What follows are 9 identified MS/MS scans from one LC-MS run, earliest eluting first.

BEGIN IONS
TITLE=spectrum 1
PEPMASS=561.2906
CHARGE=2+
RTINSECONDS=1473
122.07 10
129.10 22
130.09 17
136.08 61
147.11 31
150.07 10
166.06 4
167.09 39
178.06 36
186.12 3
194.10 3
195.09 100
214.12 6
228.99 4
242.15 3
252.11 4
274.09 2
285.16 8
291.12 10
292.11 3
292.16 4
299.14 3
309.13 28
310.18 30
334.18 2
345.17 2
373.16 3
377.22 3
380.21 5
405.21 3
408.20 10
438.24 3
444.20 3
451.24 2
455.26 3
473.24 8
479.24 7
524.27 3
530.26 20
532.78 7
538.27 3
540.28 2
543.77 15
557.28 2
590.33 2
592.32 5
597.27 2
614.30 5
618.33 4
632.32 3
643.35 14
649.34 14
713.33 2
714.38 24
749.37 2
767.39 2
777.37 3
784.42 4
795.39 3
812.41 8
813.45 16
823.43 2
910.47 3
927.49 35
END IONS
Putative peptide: GHNVALGYYK, probability 0.99
Labelled peaks: y1 at 147.11; y2 at 310.18; y3 at 473.24; y4 at 530.26; y5 at 643.35; y6 at 714.38; y7 at 813.45; y8 at 927.49; y9 2+ at 532.78; b2 at 195.09; b3 at 309.13; b4 at 408.20; b5 at 479.24; b6 at 592.32; b7 at 649.34; b8 at 812.41; y1-H2O at 129.10; y1-NH3 at 130.09; y2-H2O at 292.16; y8-NH3 at 910.47; y9-NH3 2+ at 524.27; b3-H2O at 291.12; b3-NH3 at 292.11; b7-NH3 at 632.32; b8-NH3 at 795.39; a2 at 167.09; a4 at 380.21; a5 at 451.24; int(NV-CO) at 186.12; int(NV) at 214.12; int(ALG) at 242.15; int(HN) at 252.11; int(NVA) at 285.16; int(LGY) at 334.18; int(ALGY) at 405.21; immonium Y at 136.08

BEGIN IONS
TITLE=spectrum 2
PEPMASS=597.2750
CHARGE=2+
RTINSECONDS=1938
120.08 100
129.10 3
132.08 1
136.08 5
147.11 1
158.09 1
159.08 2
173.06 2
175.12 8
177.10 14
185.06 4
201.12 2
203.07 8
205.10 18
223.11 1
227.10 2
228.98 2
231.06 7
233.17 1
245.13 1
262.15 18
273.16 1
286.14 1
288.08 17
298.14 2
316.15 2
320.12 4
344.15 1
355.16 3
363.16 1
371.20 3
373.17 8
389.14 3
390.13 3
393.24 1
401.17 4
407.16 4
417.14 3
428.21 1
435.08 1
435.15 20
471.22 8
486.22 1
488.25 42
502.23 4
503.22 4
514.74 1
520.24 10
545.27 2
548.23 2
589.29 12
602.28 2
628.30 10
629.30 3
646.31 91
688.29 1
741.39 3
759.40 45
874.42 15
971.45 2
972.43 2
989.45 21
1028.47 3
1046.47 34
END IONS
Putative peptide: FGDDIGTPESR, probability 0.99
Labelled peaks: y1 at 175.12; y2 at 262.15; y4 at 488.25; y5 at 589.29; y6 at 646.31; y7 at 759.40; y8 at 874.42; y9 at 989.45; y10 at 1046.47; b2 at 205.10; b3 at 320.12; b4 at 435.15; b5 at 548.23; y1-NH3 at 158.09; y2-NH3 at 245.13; y4-NH3 at 471.22; y5-H2O 2+ at 286.14; y6-H2O at 628.30; y7-H2O at 741.39; y7-H2O 2+ at 371.20; y9-H2O at 971.45; y9-NH3 at 972.43; y9-H2O 2+ at 486.22; y10-H2O at 1028.47; y10-H2O 2+ at 514.74; b4-H2O at 417.14; b7-H2O at 688.29; a2 at 177.10; a4 at 407.16; a5 at 520.24; int(GT) at 159.08; int(GD) at 173.06; int(DD-CO) at 203.07; int(PE) at 227.10; int(DD) at 231.06; int(GDD) at 288.08; int(DDI) at 344.15; int(GDDI) at 401.17; immonium F at 120.08

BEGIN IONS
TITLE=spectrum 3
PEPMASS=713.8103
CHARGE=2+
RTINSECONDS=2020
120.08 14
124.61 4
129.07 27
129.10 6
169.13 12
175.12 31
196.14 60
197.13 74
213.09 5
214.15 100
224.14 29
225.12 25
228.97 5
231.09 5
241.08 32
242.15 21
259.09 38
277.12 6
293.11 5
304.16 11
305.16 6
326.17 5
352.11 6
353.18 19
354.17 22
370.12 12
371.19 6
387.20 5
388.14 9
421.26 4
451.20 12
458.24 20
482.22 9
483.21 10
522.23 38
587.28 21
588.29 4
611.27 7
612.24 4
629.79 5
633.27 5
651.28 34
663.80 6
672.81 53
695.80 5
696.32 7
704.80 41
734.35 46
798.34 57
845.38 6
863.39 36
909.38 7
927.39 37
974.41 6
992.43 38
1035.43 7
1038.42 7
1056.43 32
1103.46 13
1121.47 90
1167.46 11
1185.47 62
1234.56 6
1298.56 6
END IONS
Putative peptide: QIEEEFEAM[Oxidation]ER, probability 0.99
Labelled peaks: y1 at 175.12; y2 at 304.16; y3 at 451.20; y4 at 522.23; y5 at 651.28; y6 at 798.34; y7 at 927.39; y8 at 1056.43; y9 at 1185.47; y10 at 1298.56; b2 at 242.15; b3 at 371.19; y3-CH4SO at 387.20; y4-CH4SO at 458.24; y5-CH4SO at 587.28; y5-H2O at 633.27; y6-CH4SO at 734.35; y7-CH4SO at 863.39; y7-H2O at 909.38; y8-CH4SO at 992.43; y8-H2O at 1038.42; y9-CH4SO at 1121.47; y9-H2O at 1167.46; y10-CH4SO at 1234.56; b2-H2O at 224.14; b2-NH3 at 225.12; b3-H2O at 353.18; b3-NH3 at 354.17; b4-H2O at 482.22; b4-NH3 at 483.21; b5-H2O at 611.27; b5-NH3 at 612.24; a2 at 214.15; parent-H2O 2+ at 704.80; int(EE-H2O) at 241.08; int(EE) at 259.09; int(EF) at 277.12; int(EEE-H2O) at 370.12; int(EEE) at 388.14; immonium F at 120.08

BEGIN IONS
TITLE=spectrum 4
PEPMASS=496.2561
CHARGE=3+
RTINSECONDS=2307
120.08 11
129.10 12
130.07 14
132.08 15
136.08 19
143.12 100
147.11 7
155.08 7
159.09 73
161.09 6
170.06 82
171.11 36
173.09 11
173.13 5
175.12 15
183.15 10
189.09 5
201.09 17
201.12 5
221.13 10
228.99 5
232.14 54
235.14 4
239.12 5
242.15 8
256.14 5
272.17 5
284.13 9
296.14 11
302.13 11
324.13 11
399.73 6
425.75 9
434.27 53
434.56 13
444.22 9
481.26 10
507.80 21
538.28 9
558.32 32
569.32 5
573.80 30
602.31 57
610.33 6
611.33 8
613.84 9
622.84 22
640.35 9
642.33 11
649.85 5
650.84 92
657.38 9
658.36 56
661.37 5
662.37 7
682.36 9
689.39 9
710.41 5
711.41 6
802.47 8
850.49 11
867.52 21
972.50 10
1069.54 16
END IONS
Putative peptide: WPGANYVVRPDGR, probability 0.99
Labelled peaks: y1 at 175.12; y2 at 232.14; y4 at 444.22; y7 2+ at 399.73; y8 2+ at 481.26; y9 2+ at 538.28; y10 2+ at 573.80; y11 2+ at 602.31; y12 2+ at 650.84; y6-NH3 at 682.36; y12-NH3 2+ at 642.33; a2 at 256.14; immonium Y at 136.08; immonium W at 159.09

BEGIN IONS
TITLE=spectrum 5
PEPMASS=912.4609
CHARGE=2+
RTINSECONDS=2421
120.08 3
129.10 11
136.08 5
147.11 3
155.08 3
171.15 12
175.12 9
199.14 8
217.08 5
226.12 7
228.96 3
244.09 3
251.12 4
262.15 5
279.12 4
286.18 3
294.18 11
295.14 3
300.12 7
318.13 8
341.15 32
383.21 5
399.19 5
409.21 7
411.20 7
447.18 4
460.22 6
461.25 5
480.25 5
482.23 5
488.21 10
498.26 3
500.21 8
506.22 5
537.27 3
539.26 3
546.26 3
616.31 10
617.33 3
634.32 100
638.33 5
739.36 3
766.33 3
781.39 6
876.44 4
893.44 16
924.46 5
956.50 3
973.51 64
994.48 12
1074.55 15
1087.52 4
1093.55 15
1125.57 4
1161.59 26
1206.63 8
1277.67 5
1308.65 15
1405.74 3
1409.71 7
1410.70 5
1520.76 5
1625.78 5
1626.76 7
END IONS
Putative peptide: VISESFSTPSNTLSQAR, probability 0.90
Labelled peaks: y1 at 175.12; y4 at 461.25; y9 at 973.51; y10 at 1074.55; y11 at 1161.59; y12 at 1308.65; b5-H2O at 498.26; immonium F at 120.08

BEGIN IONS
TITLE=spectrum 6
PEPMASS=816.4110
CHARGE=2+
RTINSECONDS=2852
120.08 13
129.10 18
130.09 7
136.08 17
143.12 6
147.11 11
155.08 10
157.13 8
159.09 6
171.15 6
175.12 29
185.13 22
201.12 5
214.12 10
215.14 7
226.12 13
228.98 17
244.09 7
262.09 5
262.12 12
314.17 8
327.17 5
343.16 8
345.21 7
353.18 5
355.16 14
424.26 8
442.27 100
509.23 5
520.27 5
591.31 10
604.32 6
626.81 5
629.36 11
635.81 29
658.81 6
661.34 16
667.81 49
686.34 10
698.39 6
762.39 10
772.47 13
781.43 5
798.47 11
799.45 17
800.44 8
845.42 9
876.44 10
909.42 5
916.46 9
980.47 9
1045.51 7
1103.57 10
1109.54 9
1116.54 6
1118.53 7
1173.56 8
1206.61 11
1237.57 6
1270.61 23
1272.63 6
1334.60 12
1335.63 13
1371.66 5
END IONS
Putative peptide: LAIPGAESMTPEM[Oxidation]LR, probability 0.99
Labelled peaks: y1 at 175.12; y5 at 661.34; y6 at 762.39; y8 at 980.47; y11 at 1237.57; y12 at 1334.60; y12 2+ at 667.81; b2 at 185.13; y8-CH4SO at 916.46; y9-CH4SO at 1045.51; y10-CH4SO at 1116.54; y11-CH4SO at 1173.56; y12-CH4SO at 1270.61; y12-CH4SO 2+ at 635.81; y12-H2O 2+ at 658.81; a2 at 157.13; int(PGA) at 226.12; int(PGAE) at 355.16

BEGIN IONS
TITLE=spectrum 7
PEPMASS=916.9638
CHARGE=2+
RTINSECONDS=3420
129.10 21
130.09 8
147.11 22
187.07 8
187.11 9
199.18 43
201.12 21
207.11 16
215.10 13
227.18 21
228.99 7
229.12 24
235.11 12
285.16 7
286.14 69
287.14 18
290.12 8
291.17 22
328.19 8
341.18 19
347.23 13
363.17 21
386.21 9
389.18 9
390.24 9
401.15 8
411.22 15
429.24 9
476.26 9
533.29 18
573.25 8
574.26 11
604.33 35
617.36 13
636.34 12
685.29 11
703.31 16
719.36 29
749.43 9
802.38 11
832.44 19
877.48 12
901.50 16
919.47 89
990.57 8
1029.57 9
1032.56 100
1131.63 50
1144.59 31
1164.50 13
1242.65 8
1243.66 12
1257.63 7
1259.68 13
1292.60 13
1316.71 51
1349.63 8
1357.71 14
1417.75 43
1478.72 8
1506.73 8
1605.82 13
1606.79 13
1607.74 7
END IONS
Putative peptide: IIEGADDEIQLSAM[Oxidation]LAK, probability 0.90
Labelled peaks: y1 at 147.11; y6 at 636.34; y7 at 749.43; y8 at 877.48; y9 at 990.57; y15 at 1606.79; b2 at 227.18; y1-H2O at 129.10; y1-NH3 at 130.09; y2-NH3 at 201.12; a2 at 199.18
Likely co-fragmented peptide: SFQLNVDQGQVNLVGSK (2+, m/z 916.98): b2 at 235.11; y3 at 291.17; b3 at 363.17; y4 at 390.24; y6 at 617.36; y10 at 1029.57; y12 at 1243.66; y13 at 1357.71

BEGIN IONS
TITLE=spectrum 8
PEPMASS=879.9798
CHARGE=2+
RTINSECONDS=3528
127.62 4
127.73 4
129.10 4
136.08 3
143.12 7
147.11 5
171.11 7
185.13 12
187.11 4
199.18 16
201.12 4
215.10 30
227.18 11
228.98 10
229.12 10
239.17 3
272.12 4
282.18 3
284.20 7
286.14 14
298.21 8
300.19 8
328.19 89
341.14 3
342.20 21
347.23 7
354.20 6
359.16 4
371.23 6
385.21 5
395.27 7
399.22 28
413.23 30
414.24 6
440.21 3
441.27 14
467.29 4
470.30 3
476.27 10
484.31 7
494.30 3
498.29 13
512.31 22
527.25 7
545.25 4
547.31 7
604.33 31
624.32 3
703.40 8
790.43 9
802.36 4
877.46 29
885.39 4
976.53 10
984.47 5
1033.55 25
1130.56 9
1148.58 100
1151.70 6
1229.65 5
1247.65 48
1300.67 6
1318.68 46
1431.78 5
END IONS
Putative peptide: VDLIAVDGVSSVGAETVK, probability 0.99
Labelled peaks: y1 at 147.11; y3 at 347.23; y4 at 476.27; y5 at 547.31; y6 at 604.33; y7 at 703.40; y8 at 790.43; y9 at 877.46; y10 at 976.53; y11 at 1033.55; y12 at 1148.58; y13 at 1247.65; y13 2+ at 624.32; y14 at 1318.68; y15 at 1431.78; b2 at 215.10; b3 at 328.19; b4 at 441.27; b5 at 512.31; y1-H2O at 129.10; y12-H2O at 1130.56; y13-H2O at 1229.65; y14-H2O at 1300.67; b5-H2O at 494.30; a2 at 187.11; a3 at 300.19; a5 at 484.31; int(AV-CO) at 143.12; int(AV) at 171.11; int(IA) at 185.13; int(LI-CO) at 199.18; int(TV) at 201.12; int(LI) at 227.18; int(DL) at 229.12; int(VDG) at 272.12; int(IAV) at 284.20; int(AVD) at 286.14; int(LIA) at 298.21; int(DLI) at 342.20; int(DGVS) at 359.16; int(IAVD) at 399.22

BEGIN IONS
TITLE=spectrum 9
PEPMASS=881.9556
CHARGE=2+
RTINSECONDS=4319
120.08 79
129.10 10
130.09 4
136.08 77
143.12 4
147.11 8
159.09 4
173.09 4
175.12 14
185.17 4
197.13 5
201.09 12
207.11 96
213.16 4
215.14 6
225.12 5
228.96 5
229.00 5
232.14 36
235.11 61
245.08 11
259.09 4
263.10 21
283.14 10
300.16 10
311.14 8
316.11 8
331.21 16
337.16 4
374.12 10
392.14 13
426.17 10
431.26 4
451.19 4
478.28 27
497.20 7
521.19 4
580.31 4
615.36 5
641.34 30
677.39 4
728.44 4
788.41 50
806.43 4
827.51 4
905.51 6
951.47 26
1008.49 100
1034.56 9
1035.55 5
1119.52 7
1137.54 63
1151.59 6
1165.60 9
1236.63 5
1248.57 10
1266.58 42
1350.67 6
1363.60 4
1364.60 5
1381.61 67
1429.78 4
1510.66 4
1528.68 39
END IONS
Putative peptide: ELGLNAMEVEFVQGVK, probability 0.90
Labelled peaks: y1 at 147.11; y4 at 431.26; y6 at 677.39; y7 at 806.43; y8 at 905.51; y9 at 1034.56; y10 at 1165.60; y11 at 1236.63; y12 at 1350.67; b3 at 300.16; y1-H2O at 129.10; y1-NH3 at 130.09; b2-H2O at 225.12; b6-H2O at 580.31; a2 at 215.14; immonium F at 120.08
Likely co-fragmented peptide: AYFDEEGYFYFVGR (2+, m/z 881.89): y1 at 175.12; y2 at 232.14; b2 at 235.11; y3 at 331.21; y4 at 478.28; b4 at 497.20; y5 at 641.34; y6 at 788.41; y7 at 951.47; y8 at 1008.49; y9 at 1137.54; y10 at 1266.58; y11 at 1381.61; y12 at 1528.68

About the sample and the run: Sample conditions: organism: Metallosphaera javensis; material: whole cells; treatment: none (host monoculture). The protein sample was treated with trypsin for digestion. Run on Orbitrap Exploris 480, fragmented with HCD.